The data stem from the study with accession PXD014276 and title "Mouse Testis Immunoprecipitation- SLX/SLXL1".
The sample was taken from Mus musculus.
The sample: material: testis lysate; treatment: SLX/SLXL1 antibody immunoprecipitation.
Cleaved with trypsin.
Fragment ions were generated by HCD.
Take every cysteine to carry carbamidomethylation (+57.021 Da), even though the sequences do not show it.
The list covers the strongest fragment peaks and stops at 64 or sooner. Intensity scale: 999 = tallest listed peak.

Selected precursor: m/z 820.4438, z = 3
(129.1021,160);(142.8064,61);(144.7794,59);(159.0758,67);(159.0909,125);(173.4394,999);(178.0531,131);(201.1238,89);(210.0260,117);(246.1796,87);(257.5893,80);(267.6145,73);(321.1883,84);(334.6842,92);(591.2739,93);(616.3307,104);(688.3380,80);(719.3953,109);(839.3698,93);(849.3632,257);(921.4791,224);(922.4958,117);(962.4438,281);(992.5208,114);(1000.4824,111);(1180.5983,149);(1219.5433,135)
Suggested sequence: WKPLQGVGNLSVSTATTSSALDVK [60%]
Marked peaks: y9 = 921.4791, y1-18 = 129.1021, y12 = 1180.5983, imm W = 159.0909, y10 = 992.5208, y7 = 719.3953, y2 = 246.1796